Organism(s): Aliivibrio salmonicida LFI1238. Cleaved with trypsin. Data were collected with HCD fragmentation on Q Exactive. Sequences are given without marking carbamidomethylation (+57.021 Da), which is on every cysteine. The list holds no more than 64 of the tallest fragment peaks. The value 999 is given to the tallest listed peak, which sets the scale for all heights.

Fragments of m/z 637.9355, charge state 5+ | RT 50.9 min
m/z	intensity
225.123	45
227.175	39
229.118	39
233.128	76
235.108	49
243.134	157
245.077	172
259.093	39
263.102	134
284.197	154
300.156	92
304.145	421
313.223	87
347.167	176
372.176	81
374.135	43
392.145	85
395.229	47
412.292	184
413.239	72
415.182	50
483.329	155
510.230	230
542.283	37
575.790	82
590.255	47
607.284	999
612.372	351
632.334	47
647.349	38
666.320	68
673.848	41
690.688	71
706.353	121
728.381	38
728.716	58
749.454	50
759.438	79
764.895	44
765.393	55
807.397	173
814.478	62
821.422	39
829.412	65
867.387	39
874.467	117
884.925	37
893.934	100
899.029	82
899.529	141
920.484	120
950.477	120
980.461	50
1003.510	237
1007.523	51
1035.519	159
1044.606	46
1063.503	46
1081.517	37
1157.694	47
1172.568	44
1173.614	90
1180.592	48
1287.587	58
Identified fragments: y3 +GDR 347.167, y4 +Y 510.230, y5 +P 607.284, y5^2+ 304.145, y6 +V 706.353, y7 +T 807.397, y8 +L 920.484, y9 +D 1035.519, y10 +H 1172.568, y11 +D 1287.587, y13^2+ +IK 764.895, y14^2+ +E 829.412, y15^2+ +E 893.934, y16^2+ +L 950.477, y18^3+ +GL 690.688, y19^3+ +L 728.381, b3 +KAI 313.223, b4 +V 412.292, b5 +A 483.329, b6 +E 612.372, b7 +F 759.438, b8 +D 874.467, b9 +E 1003.510, b11 +LG 1173.614, y5-17 590.255, y15-18^2+ 884.925, int. EL-18 225.123, int. LL 227.175, int. DL 229.118, int. FD-28 235.108, int. EL 243.134, int. DE 245.077, int. EE 259.093, int. FD 263.102, int. VAE 300.156, int. LEE 372.176, int. EFD-18 374.135, int. EFD 392.145, int. DELG 415.182, y19^3+ M+1 728.716, y13^2+ M+1 765.393
Hits:
1. KAIVAEFDELGLLEEIKDHDLTVPYGDR [0.99]
Modifications: none
Error: +3.7 ppm
Bond coverage: 22 of 27
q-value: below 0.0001
Observed mass: 3184.641 Da
Further peaks fit a co-eluting peptide: IGLELNIISDKEALLLR/3 at m/z 637.38, with b3 284.197, b4 413.239, y9 1044.606, y10 1157.694